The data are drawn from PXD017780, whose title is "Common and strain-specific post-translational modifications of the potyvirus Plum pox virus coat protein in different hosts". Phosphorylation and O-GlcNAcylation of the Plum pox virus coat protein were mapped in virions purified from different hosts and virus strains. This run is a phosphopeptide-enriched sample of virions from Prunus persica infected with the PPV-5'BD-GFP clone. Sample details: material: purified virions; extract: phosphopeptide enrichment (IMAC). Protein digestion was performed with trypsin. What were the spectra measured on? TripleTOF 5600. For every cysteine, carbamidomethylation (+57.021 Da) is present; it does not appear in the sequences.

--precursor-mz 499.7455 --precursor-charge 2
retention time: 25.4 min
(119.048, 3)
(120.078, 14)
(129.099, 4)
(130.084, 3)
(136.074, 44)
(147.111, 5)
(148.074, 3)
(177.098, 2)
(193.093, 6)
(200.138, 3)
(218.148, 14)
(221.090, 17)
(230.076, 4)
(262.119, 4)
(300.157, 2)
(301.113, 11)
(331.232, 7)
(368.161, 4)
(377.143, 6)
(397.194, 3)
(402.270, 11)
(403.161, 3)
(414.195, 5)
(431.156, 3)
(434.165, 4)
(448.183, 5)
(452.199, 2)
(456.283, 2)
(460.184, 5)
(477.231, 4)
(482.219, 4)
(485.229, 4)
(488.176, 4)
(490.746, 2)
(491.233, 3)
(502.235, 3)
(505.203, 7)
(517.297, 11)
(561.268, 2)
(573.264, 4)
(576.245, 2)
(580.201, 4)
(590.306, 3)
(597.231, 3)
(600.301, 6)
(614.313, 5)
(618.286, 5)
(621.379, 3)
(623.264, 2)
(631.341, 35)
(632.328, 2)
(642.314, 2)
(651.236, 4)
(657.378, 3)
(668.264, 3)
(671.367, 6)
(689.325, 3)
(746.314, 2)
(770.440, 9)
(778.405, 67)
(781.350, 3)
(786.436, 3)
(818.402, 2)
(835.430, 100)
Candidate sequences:
* YGFNDAIAK, high, 99%
Chemical formula: C46H67N11O14; Calculated monoisotopic mass: 997.4869 Da; Share of listed intensity explained: 78%; Bonds covered: 8 of 8; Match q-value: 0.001; Neutral mass: 997.476 Da
Fragment assignments: 147.111 -> y1 +K, 218.148 -> y2 +A, 331.232 -> y3 +I, 402.270 -> y4 +A, 517.297 -> y5 +D, 631.341 -> y6 +N, 778.405 -> y7 +F, 835.430 -> y8 +G, 221.090 -> b2 +YG, 368.161 -> b3 +F, 597.231 -> b5 +ND, 668.264 -> b6 +A, 781.350 -> b7 +I, 130.084 -> y1-NH3, 200.138 -> y2-H2O, 614.313 -> y6-NH3, 818.402 -> y8-NH3, 580.201 -> b5-NH3, 651.236 -> b6-NH3, 193.093 -> a2, 490.746 -> prec-H2O^2+, 491.233 -> prec-NH3^2+, 230.076 -> int(ND), 262.119 -> int(FN), 300.157 -> int(DAI), 301.113 -> int(NDA), 377.143 -> int(FND), 414.195 -> int(NDAI), 434.165 -> int(GFND), 448.183 -> int(FNDA), 120.078 -> imm(F), 136.074 -> imm(Y)